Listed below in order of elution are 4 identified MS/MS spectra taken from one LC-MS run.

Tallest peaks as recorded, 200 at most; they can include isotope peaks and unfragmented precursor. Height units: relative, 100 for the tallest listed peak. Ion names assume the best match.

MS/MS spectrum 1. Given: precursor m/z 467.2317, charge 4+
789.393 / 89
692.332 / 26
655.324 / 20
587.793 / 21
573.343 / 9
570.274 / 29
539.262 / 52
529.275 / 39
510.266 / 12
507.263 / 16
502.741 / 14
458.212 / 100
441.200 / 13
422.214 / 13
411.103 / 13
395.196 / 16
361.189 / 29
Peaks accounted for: 361.189 y3, 395.196 y7^2, 529.275 y5, 539.262 b10^2, 587.793 b11^2, 692.332 y6, 789.393 y7
Assignment: GLGM[+15.9949]HVITHDPYAPADR, probability 0.90
Calculated monoisotopic mass: 1864.8890 Da | Error: +4.6 ppm | Observed mass: 1864.898 Da

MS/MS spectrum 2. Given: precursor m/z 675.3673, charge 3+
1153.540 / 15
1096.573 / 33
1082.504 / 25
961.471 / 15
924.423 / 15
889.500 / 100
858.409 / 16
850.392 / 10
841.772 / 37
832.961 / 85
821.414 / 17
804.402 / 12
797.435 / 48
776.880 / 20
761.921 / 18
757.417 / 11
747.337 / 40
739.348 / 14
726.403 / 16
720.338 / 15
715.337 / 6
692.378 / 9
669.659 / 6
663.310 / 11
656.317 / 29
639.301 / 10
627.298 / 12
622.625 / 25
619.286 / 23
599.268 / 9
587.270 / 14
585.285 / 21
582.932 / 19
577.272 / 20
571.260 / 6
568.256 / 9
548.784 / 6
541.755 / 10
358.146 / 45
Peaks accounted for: 548.784 y9^2, 726.403 y13^2, 761.921 y14^2, 797.435 y15^2, 832.961 y16^2, 889.500 y17^2, 1096.573 y9
Assignment: M[+15.9949]VIAAAGAVKHEEVVEQVK, probability 0.90
Calculated monoisotopic mass: 2023.0772 Da | Error: +1.4 ppm | Observed mass: 2023.080 Da

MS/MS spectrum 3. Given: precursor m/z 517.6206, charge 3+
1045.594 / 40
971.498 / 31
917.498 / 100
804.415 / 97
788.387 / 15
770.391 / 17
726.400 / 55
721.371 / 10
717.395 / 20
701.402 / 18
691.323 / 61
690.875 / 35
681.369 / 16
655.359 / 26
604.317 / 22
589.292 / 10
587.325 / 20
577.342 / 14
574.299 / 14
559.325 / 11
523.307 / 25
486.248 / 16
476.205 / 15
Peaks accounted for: 523.307 y9^2, 655.359 y11^2, 690.875 y12^2, 691.323 y6, 717.395 y13-H2O^2, 726.400 y13^2, 804.415 y7, 917.498 y8, 1045.594 y9
Assignment: VAATYKILSNDEVK, probability 0.99
Calculated monoisotopic mass: 1549.8352 Da | Error: +3.1 ppm | Observed mass: 1549.840 Da

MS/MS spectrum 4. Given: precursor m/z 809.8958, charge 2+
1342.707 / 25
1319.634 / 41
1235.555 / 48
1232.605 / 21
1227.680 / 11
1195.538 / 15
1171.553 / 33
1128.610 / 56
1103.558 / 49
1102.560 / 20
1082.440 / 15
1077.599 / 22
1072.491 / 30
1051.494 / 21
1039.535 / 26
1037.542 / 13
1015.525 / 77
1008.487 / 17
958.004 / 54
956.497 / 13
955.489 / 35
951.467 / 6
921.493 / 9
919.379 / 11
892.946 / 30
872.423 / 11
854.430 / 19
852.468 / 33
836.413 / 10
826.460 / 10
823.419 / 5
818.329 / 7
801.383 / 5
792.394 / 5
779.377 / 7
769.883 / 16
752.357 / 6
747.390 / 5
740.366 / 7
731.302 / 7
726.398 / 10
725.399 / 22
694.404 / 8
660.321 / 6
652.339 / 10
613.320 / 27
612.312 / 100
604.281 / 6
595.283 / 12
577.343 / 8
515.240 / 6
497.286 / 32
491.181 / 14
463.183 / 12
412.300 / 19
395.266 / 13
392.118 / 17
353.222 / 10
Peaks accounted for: 392.118 b3, 491.181 b4, 652.339 y5, 801.383 parent-NH3^2, 852.468 y7, 1015.525 y8, 1128.610 y9, 1227.680 y10, 1342.707 y11
Assignment: M[+15.9949]EDVIYSLNYSLR, probability 0.99
Calculated monoisotopic mass: 1617.7709 Da | Error: +3.8 ppm | Observed mass: 1617.777 Da

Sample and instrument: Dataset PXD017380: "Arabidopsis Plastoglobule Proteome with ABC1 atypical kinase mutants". This sample is of Arabidopsis thaliana origin. Sample conditions: strain: Col-0; time: 2.5 weeks growth; medium: soil, 16 hour photoperiod. The protease used was trypsin. Spectra were acquired on Q Exactive.